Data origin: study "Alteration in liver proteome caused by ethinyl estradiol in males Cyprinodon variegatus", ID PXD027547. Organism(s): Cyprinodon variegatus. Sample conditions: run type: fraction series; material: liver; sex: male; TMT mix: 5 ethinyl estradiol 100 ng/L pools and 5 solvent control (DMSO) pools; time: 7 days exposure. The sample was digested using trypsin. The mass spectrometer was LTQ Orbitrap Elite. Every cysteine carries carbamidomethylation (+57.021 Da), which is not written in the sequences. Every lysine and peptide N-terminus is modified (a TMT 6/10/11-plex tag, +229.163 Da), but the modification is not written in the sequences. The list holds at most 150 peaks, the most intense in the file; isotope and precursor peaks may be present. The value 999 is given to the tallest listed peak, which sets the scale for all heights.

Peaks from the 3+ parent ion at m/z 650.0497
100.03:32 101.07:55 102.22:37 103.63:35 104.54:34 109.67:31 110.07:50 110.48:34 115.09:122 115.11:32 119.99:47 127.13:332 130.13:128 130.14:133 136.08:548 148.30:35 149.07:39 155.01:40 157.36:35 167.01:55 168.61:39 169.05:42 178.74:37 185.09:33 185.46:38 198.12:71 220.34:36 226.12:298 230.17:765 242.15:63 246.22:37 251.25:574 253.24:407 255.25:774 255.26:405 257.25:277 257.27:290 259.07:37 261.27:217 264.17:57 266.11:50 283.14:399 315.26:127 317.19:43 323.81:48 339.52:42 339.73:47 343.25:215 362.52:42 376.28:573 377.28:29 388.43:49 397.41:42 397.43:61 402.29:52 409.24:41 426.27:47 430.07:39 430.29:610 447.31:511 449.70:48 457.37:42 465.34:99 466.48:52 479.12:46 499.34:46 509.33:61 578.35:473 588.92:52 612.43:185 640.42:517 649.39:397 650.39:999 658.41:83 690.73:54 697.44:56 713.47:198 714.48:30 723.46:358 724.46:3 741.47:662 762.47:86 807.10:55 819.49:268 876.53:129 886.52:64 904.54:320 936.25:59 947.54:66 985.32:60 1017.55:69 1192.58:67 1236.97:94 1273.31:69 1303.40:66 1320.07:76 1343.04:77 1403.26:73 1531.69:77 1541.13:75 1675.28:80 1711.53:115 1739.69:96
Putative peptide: LSPITYPQGLAMAK (99%)
Formula: C84[13C]8H152N18[15N]2O23S
Theoretical neutral mass: 1947.1269 Da
Precursor mass error: +0.2 ppm
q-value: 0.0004
Ions assigned:
101.07  immonium Q
127.13  reporter ion
130.13  reporter ion
130.14  reporter ion
136.08  immonium Y
230.17  tag ion
242.15  int(GLA)
283.14  int(PQG)
315.26  a(1)
343.25  b(1)
376.28  y(1)
377.28  y(1) M+1
402.29  a(2)
430.29  b(2)
447.31  y(2)
499.34  a(3)
509.33  b(3)-H2O
578.35  y(3)
612.43  a(4)
640.42  b(4)
723.46  b(5)-H2O
724.46  b(5)-H2O M+1
741.47  b(5)
762.47  y(5)
819.49  y(6)
876.53  a(6)
886.52  b(6)-H2O
904.54  b(6)